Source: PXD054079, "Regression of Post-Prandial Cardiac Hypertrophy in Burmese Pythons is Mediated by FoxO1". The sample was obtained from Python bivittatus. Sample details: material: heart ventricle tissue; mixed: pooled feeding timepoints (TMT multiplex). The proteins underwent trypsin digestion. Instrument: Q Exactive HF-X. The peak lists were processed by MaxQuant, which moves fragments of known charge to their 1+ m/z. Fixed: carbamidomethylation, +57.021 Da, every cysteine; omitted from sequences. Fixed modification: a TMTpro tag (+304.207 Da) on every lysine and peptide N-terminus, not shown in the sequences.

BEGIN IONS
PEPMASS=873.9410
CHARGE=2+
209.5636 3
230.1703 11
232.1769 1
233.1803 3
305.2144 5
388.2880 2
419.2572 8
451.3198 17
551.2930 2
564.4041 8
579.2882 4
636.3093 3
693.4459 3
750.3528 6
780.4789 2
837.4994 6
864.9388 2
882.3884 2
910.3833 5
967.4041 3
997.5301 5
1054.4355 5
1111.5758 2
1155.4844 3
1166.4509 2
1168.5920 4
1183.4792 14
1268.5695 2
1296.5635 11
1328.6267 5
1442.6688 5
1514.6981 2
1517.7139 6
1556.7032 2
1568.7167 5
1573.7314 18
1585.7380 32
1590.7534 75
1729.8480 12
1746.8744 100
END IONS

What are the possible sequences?
NCGNCGSEIK
Confidence in the match: confident

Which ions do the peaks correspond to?
* 451.3198 = y1 +K
* 564.4041 = y2 +I
* 693.4459 = y3 +E
* 780.4789 = y4 +S
* 837.4994 = y5 +G
* 997.5301 = y6 +C
* 1111.5758 = y7 +N
* 1168.5920 = y8 +G
* 1328.6267 = y9 +C
* 419.2572 = b1 +N
* 579.2882 = b2 +C
* 636.3093 = b3 +G
* 750.3528 = b4 +N
* 910.3833 = b5 +C
* 967.4041 = b6 +G
* 1054.4355 = b7 +S
* 1183.4792 = b8 +E
* 1296.5635 = b9 +I
* 1166.4509 = b8-NH3
* 551.2930 = a2
* 882.3884 = a5
* 1155.4844 = a8
* 1268.5695 = a9
* 864.9388 = precursor-H2O^2+
* 1746.8744 = precursor
* 305.2144 = intact tag

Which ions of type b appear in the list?
b1, b2, b3, b4, b5, b6, b7, b8 and b9.

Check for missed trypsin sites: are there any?
No missed cleavages.